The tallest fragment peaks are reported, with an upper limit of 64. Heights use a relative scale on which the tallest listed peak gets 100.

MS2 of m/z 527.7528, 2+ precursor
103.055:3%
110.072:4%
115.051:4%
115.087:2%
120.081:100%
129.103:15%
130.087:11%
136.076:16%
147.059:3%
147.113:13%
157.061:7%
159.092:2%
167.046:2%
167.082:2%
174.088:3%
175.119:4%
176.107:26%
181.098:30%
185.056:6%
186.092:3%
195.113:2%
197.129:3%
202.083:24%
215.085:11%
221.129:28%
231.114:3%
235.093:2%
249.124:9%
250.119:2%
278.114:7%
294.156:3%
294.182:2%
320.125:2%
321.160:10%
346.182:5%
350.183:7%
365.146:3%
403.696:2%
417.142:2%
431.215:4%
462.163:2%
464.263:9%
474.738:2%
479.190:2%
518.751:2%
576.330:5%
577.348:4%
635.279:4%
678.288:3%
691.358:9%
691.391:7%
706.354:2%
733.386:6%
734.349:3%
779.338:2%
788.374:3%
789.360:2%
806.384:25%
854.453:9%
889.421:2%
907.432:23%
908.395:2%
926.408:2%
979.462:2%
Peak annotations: imm F 120.08, a2 221.13, y6 806.38, y7 907.43, y1-H2O 129.10, y1 147.11, y1-NH3 130.09, y2 321.16, b2 249.12, y5 691.36, y5^2+ 346.18, y4 576.33, b5 635.28, b2-H2O 231.11, b6 734.35, y6-H2O 788.37, y6^2+ 403.70, a6 706.35, y7-H2O 889.42, b7 908.40, y6-NH3 789.36, prec-H2O^2+ 518.75
Rank 1: FTDDRVC[Propionamide]K
Estimated probability: 0.90
PTMs: propionamide on C7; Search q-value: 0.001; From protein: Putative RNA-binding protein Luc7-like 1 (Luc7l, Q9CYI4); Protein positions: 30-37; Protein's organism: Mus musculus; Precursor neutral mass: 1053.491 Da; Order not shown by the fragments: none

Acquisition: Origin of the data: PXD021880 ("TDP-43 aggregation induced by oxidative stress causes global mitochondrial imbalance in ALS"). Sample species: Mus musculus. Digest: trypsin. Instrument: Q Exactive HF. These are deconvoluted peaks, so an ion of higher charge, the precursor included, can appear at its 1+ m/z.